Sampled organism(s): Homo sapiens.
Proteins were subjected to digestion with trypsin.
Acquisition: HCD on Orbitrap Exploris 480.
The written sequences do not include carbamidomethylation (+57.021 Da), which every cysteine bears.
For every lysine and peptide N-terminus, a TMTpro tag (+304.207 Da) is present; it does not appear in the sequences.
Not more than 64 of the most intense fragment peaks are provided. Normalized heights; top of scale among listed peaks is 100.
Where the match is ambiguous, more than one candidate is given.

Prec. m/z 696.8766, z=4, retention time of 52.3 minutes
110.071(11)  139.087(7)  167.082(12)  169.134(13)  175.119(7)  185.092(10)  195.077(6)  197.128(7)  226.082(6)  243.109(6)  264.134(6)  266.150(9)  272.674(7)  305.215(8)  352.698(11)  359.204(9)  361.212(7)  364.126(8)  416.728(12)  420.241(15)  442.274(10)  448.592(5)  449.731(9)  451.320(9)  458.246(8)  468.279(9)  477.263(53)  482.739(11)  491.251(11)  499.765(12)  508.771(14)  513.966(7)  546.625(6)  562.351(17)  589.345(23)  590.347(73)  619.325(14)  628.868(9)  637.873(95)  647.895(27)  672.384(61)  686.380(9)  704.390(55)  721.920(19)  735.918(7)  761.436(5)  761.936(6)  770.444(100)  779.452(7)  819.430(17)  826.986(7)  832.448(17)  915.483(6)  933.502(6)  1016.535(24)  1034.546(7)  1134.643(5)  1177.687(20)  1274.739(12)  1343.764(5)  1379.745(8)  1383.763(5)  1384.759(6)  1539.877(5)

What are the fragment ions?
175.12 -> y1 +R, 359.20 -> y3 +PS, 1177.69 -> y8, 589.35 -> y8++, 1274.74 -> y9 +P, 637.87 -> y9++, 819.43 -> y12++ +PVS[Phospho], 546.63 -> y12+++, 420.24 -> b1 +D, 477.26 -> b2 +G, 590.35 -> b3 +L, 704.39 -> b4 +N, 832.45 -> b5 +Q, 933.50 -> b6 +T, 1034.55 -> b7 +T, 628.87 -> y9-H2O++, 721.92 -> y11-H3PO4++, 1539.88 -> y12-H3PO4, 770.44 -> y12-H3PO4++, 826.99 -> y13-H3PO4++, 686.38 -> b4-H2O, 915.48 -> b6-H2O, 1016.54 -> b7-H2O, 562.35 -> a3, 672.38 -> prec-H3PO4++++, 167.08 -> int(PS-H2O), 169.13 -> int(PV-CO), 185.09 -> int(PS), 197.13 -> int(PV), 243.11 -> int(NQ), 364.13 -> int(PVS[Phospho]), 305.22 -> intact tag

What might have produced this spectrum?
1) DGLNQTTIPVS[Phospho]PPSTTKPSR [0.99]

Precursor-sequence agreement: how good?
Calculated m/z 696.8752 implies an error of +2.1 ppm.

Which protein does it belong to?
La-related protein 4 (LARP4, Q71RC2), residues 573 to 592.